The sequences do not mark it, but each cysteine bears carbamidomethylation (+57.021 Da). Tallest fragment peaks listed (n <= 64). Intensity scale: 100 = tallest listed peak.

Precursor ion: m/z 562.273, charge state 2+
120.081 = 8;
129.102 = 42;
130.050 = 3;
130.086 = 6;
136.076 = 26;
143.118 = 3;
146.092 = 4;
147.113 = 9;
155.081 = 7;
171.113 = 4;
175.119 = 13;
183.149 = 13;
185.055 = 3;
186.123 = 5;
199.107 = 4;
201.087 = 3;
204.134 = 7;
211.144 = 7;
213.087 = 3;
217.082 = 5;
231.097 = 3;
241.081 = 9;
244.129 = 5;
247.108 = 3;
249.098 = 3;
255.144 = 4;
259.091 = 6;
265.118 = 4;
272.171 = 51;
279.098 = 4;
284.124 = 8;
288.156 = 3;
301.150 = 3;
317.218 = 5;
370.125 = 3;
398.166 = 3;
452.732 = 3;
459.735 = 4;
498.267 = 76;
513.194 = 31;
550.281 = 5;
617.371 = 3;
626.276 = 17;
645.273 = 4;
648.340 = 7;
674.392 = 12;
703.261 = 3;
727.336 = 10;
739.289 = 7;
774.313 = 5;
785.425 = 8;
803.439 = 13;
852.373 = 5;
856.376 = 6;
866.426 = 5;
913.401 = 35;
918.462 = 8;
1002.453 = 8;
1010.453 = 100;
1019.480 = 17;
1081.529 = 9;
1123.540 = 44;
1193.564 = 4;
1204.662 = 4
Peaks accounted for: 175.12: y1 +R, 272.17: y2 +P, 498.27: y4 +PE, 727.34: y6 +ND, 856.38: y7 +E, 913.40: y8 +G, 1010.45: y9 +P, 211.14: b2 +LP, 626.28: b6, 852.37: b8 +PE, 255.14: y2-17, 183.15: a2, 1123.54: precursor, 155.08: internal PG, 213.09: internal DP, 284.12: internal PGE, 398.17: internal PGEN, 513.19: internal PGEND
Peptide candidates:
#1 LPGENDPEPR (99%)
Calculated monoisotopic mass: 1122.5306 Da; Share of listed intensity explained: 58%; Order not shown by the fragments: N5-D6, P7-E8

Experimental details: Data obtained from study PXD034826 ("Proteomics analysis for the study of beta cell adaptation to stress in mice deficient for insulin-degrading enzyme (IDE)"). This one is from Mus musculus. The sample: strain: NOD; material: pancreatic islets. For digestion, trypsin was used. Data were collected on timsTOF. Fragment m/z values are singly charged equivalents where a charge could be assigned, and as recorded otherwise.